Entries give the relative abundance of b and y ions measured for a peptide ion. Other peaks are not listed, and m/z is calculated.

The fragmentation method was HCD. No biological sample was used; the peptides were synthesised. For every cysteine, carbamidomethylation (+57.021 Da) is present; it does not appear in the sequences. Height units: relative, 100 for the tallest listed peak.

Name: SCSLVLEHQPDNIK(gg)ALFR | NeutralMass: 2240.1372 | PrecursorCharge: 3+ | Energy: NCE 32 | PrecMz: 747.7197
Peak m/z,RA [%],label
175.119,8,y1
248.070,35,b2
322.187,6,y2
335.102,21,b3
374.727,1,y5++
431.269,2,y6++
435.271,7,y3
448.186,5,b4
506.309,17,y4
547.254,2,b5
594.330,5,y9++
726.889,18,y11++
748.446,35,y5
791.410,8,y12++
847.952,15,y13++
861.531,6,y6
897.487,21,y14++
926.440,3,b8
954.029,8,y15++
975.573,18,y7
997.545,29,y16++
1054.499,4,b9
1090.600,6,y8
1187.653,100,y9
1266.578,2,b11
1315.712,17,y10
1380.621,3,b12
1452.771,8,y11
1581.813,3,y12
END

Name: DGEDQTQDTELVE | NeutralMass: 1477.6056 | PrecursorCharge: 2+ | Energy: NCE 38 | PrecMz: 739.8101
Peak m/z,RA [%],label
148.060,100,y1
173.056,12,b2
247.129,58,y2
302.098,23,b3
417.125,18,b4
545.184,20,b5
646.231,17,b6
774.290,7,b7
889.317,12,b8
990.365,7,b9
1119.407,6,b10
END

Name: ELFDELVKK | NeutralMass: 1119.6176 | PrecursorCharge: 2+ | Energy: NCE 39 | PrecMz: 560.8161
Peak m/z,RA [%],label
147.113,39,y1
243.134,55,b2
275.208,100,y2
374.276,35,y3
439.753,14,y7++
487.360,22,y4
496.295,3,y8++
505.229,44,b4
616.403,41,y5
731.430,72,y6
878.498,79,y7
991.582,2,y8
END

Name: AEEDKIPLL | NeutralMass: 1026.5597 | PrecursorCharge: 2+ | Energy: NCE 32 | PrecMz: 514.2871
Peak m/z,RA [%],label
132.102,54,y1
201.087,95,b2
245.186,20,y2
330.130,7,b3
342.239,96,y3
392.198,17,b7++
445.157,14,b4
448.740,1,b8++
455.323,11,y4
573.251,28,b5
583.418,5,y5
686.336,100,b6
698.445,10,y6
783.388,25,b7
827.487,22,y7
896.472,25,b8
956.530,1,y8
END

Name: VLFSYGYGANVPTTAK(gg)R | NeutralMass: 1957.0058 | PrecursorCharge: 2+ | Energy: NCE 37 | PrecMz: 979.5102
Peak m/z,RA [%],label
175.119,17,y1
213.160,30,b2
360.228,3,b3
417.257,5,y2
447.260,4,b4
488.294,5,y3
589.342,4,y4
690.389,5,y5
787.442,100,y6
886.510,17,y7
1000.553,26,y8
1071.591,18,y9
1128.612,55,y10
1291.675,21,y11
1348.697,50,y12
1511.760,10,y13
1598.792,9,y14
END

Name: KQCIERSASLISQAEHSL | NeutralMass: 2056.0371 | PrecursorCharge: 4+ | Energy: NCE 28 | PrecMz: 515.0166
Peak m/z,RA [%],label
110.071,8,immonium H
132.102,9,y1
219.134,2,y2
278.640,2,y5++
342.669,2,y6++
356.193,6,y3
386.185,7,y7++
442.727,1,y8++
458.578,5,b12+++
485.235,7,y4
530.764,17,b9++
556.273,25,y5
578.304,16,y11++
587.306,100,b10++
643.848,30,b11++
684.331,7,y6
687.364,8,b12++
751.393,2,b13++
771.363,21,y7
END

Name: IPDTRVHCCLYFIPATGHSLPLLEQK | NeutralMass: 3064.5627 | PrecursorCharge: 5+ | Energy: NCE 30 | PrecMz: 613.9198
Peak m/z,RA [%],label
147.113,5,y1
211.144,4,b2
275.171,10,y2
327.164,2,b8+++
364.221,9,y6++
404.214,6,y3
418.202,2,b10+++
464.261,7,y13+++
490.243,2,b8++
517.298,9,y4
532.809,4,y9++
561.319,2,y10++
570.258,35,b9++
611.843,8,y11++
626.800,55,b10++
630.382,2,y5
647.362,11,y12++
695.888,100,y13++
708.332,76,b11++
727.435,35,y6
752.430,3,y14++
781.866,47,b12++
819.447,5,b7
825.964,2,y15++
838.408,3,b13++
840.519,4,y7
927.551,9,y8
1064.610,3,y9
1121.631,3,y10
1222.679,2,y11
END

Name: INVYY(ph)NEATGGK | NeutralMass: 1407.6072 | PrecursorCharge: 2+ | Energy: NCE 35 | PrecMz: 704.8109
Peak m/z,RA [%],label
147.113,7,y1
204.134,8,y2
228.134,100,b2
261.156,25,y3
327.203,12,b3
362.203,37,y4
433.241,31,y5
541.713,17,y9++
562.283,11,y6
591.247,1,y10++
676.326,24,y7
919.356,43,y8
1082.419,58,y9
1181.487,18,y10
1295.530,5,y11
END

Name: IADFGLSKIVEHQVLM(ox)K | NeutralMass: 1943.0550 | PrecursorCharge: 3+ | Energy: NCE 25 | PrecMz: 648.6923
Peak m/z,RA [%],label
147.113,4,y1
185.128,31,b2
294.148,3,y2
300.155,21,b3
386.213,5,y6++
407.232,3,y3
447.224,4,b4
500.268,2,y8++
504.245,3,b5
506.301,3,y4
556.810,3,y9++
587.329,30,b11++
617.329,3,b6
620.858,4,y10++
634.359,6,y5
655.859,4,b12++
664.374,14,y11++
719.888,3,b13++
720.916,8,y12++
749.427,45,y13++
769.422,3,b14++
771.418,4,y6
822.961,35,y14++
825.964,3,b15++
832.456,3,b8
880.474,100,y15++
899.482,4,b16++
900.461,5,y7
915.993,65,y16++
999.529,3,y8
1173.651,3,b11
END

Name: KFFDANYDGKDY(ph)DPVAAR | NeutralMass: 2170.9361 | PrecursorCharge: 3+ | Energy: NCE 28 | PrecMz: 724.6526
Peak m/z,RA [%],label
175.119,11,y1
246.156,8,y2
257.161,2,y5++
276.171,11,b2
317.193,17,y3
416.262,2,y4
423.239,4,b3
513.314,100,y5
538.266,13,b4
557.750,7,y9++
586.261,44,y10++
609.303,2,b5
628.341,10,y6
643.774,5,y11++
651.293,7,b11++
723.346,2,b6
725.306,90,y12++
772.808,5,b12++
782.327,10,y13++
817.846,24,y14++
830.322,30,b13++
871.371,13,y7
875.359,17,y15++
886.409,4,b7
928.382,2,b15++
948.894,62,y16++
986.398,30,y8
1001.436,23,b8
1022.428,53,y17++
1058.458,4,b9
1114.493,1,y9
1171.514,7,y10
1286.541,6,y11
END

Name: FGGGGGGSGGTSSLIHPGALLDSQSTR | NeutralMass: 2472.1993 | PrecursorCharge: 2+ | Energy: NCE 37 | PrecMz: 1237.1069
Peak m/z,RA [%],label
175.119,9,y1
262.119,1,b3
276.167,3,y2
363.199,3,y3
376.162,1,b5
433.183,1,b6
491.257,2,y4
577.237,2,b8
578.289,64,y5
634.258,1,b9
693.316,9,y6
754.415,1,y14++
792.327,3,b11
806.400,7,y7
919.484,6,y8
920.482,3,y18++
990.521,5,y9
1047.543,13,y10
1049.530,1,y22++
1144.596,100,y11
1192.559,1,b15
1281.655,28,y12
1329.618,8,b16
1394.739,8,y13
1507.823,3,y14
1594.855,3,y15
1681.887,1,y16
END

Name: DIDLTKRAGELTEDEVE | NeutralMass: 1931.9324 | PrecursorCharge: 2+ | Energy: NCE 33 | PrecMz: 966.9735
Peak m/z,RA [%],label
148.060,20,y1
229.118,40,b2
247.129,17,y2
344.145,69,b3
457.229,11,b4
550.291,8,b10++
558.277,10,b5
606.833,5,b11++
657.357,7,b12++
721.878,14,b13++
779.391,100,b14++
842.473,10,b7
843.913,41,b15++
852.918,5,y15++
893.447,17,b16++
970.532,7,b9
1099.574,24,b10
1212.658,14,b11
1247.575,6,y11
1442.749,11,b13
1476.718,6,y13
1557.776,12,b14
1686.818,7,b15
1704.829,6,y15
END

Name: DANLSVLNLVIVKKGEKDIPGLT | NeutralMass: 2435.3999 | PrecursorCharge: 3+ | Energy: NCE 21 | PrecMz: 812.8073
Peak m/z,RA [%],label
120.066,5,y1
187.071,7,b2
233.150,2,y2
301.114,41,b3
387.224,14,y4
414.198,25,b4
500.308,2,y5
501.230,10,b5
593.346,2,y11++
600.299,4,b6
699.422,5,y13++
748.956,4,y14++
862.519,15,y16++
919.062,41,y17++
968.596,27,y18++
1012.112,100,y19++
1025.599,11,b19++
1068.654,22,y20++
1125.675,9,y21++
1159.178,4,b22++
END

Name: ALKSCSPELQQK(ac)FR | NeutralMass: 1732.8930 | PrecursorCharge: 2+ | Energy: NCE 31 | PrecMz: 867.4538
Peak m/z,RA [%],label
175.119,5,y1
313.223,5,b3
322.187,6,y2
400.255,22,b4
492.293,4,y3
544.298,4,y8++
560.286,11,b5
620.352,11,y4
647.318,14,b6
748.410,19,y5
775.393,53,y12++
831.935,4,y13++
861.494,17,y6
990.537,6,y7
1087.589,92,y8
1174.621,47,y9
1334.652,42,y10
1421.684,100,y11
1549.779,6,y12
END